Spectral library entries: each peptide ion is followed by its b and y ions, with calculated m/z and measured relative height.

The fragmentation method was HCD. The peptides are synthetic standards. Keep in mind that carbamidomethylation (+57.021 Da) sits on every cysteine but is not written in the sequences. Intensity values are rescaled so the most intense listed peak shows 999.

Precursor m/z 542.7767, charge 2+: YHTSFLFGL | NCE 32
132.102 628 y1
189.123 999 y2
301.130 366 b2
336.192 168 y3
375.184 19 b6++
402.177 143 b3
489.209 56 b4
636.278 313 b5
749.362 585 b6
896.430 138 b7
953.452 97 b8

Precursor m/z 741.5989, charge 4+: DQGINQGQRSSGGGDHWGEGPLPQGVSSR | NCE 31
175.119 58 y1
244.093 483 b2
262.151 26 y2
301.114 384 b3
349.183 100 y3
365.696 587 y7++
414.198 38 b4
448.251 50 y4
470.764 21 y9++
505.273 455 y5
528.241 17 b5
633.331 247 y6
656.284 33 b19+++
656.300 33 b6
675.292 31 b20+++
708.339 20 y21+++
730.384 999 y7
753.876 74 y14++
770.032 75 y23+++
797.851 139 b16++
812.718 30 y24+++
839.381 31 b25+++
839.900 17 y16++
843.468 54 y8
850.732 295 y25+++
868.411 33 y17++
888.427 91 y26+++
890.891 155 b17++
896.922 77 y18++
907.434 561 y27+++
919.402 56 b18++
930.426 28 b28+++
940.521 170 y9
983.923 50 b19++
983.954 50 y20++
997.543 283 y10
1012.434 218 b20++
1060.960 35 b21++
1117.502 103 b22++
1126.585 85 y11
1154.544 18 y23++
1183.607 312 y12
1351.619 46 b27++
1369.686 102 y13
1457.636 15 b15
1594.695 22 b16

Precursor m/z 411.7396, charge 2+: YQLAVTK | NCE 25
147.113 63 y1
248.160 196 y2
292.129 392 b2
330.208 20 y6++
347.229 83 y3
405.213 36 b3
418.266 183 y4
476.250 12 b4
531.350 999 y5
659.409 247 y6

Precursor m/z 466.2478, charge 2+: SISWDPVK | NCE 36
147.113 238 y1
201.123 142 b2
246.181 92 y2
288.155 13 b3
343.234 999 y3
458.261 170 y4
644.340 54 y5
731.372 451 y6
844.456 4 y7

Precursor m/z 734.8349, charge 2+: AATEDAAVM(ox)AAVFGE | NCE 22
143.081 24 b2
148.060 281 y1
205.082 468 y2
244.129 27 b3
352.150 999 y3
373.172 28 b4
451.219 201 y4
488.199 41 b5
522.256 104 y5
593.293 111 y6
630.273 228 b7
729.341 182 b8
740.328 313 y7
839.397 103 y8
876.377 140 b9
910.434 78 y9
947.414 162 b10
1018.451 511 b11
1117.519 576 b12
1264.588 102 b13
1321.609 44 b14

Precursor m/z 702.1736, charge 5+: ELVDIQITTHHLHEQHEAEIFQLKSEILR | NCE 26
175.119 154 y1
243.134 837 b2
288.203 52 y2
342.202 59 b3
373.232 40 y6++
401.287 76 y3
429.774 53 y7++
457.229 85 b4
567.338 72 y9++
570.313 40 b5
571.649 69 y14+++
614.335 75 y15+++
617.362 430 y5
623.880 72 y10++
657.350 65 y16+++
688.401 119 y11++
698.372 201 b6
703.036 999 y17+++
723.919 271 y12++
745.457 185 y6
786.417 235 y19+++
832.103 163 y20+++
856.970 88 y14++
858.541 111 y7
865.786 134 y21+++
899.468 490 y22+++
937.163 215 y23+++
979.849 103 y24+++
985.521 86 y16++
1017.544 89 y25+++

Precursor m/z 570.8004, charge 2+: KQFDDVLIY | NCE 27
182.081 550 y1
257.161 10 b2
295.165 272 y2
317.645 2 b5++
367.179 20 b6++
404.229 12 b3
408.249 6 y3
423.721 38 b7++
480.263 6 b8++
519.256 20 b4
634.283 62 b5
733.352 408 b6
846.436 999 b7
959.520 266 b8

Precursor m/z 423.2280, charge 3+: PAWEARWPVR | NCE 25
169.097 96 b2
175.119 49 y1
186.124 3 y3++
274.187 1 y2
279.163 1 y4++
355.176 14 b3
356.182 13 b6++
357.214 4 y5++
371.240 23 y3
392.732 175 y6++
449.222 7 b7++
457.254 80 y7++
484.219 20 b4
497.748 6 b8++
547.283 6 b9++
550.293 814 y8++
557.319 24 y4
585.812 999 y9++
711.357 2 b6

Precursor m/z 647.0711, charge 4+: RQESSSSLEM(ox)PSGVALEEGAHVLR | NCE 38
175.119 417 y1
262.669 188 y4++
285.167 48 b2
288.203 254 y2
326.698 115 y6++
387.271 288 y3
414.210 137 b3
438.215 33 b8++
455.741 101 y8++
478.928 128 y14+++
501.242 109 b4
512.283 134 y9++
524.330 361 y4
547.801 148 y10++
588.274 179 b5
595.367 107 y5
625.846 92 y12++
652.389 681 y6
669.362 165 y13++
675.306 208 b6
717.889 288 y14++
746.341 62 b14++
762.338 999 b7
781.432 647 y7
810.392 347 y23+++
875.422 550 b8
910.474 798 y8
912.470 81 y17++
1004.464 732 b9
1023.558 429 y9
1094.595 800 y10
1151.500 103 b10
1193.664 96 y11
1250.685 195 y12
1337.717 159 y13
1434.770 83 y14

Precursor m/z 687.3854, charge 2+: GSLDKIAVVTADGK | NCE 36
145.061 94 b2
147.113 306 y1
204.134 994 y2
258.145 55 b3
319.161 551 y3
373.172 340 b4
390.198 434 y4
491.246 758 y5
590.314 518 y6
614.351 485 b6
615.359 70 y12++
685.388 251 b7
689.383 360 y7
760.420 999 y8
784.456 285 b8
873.504 663 y9
883.525 68 b9
1001.599 64 y10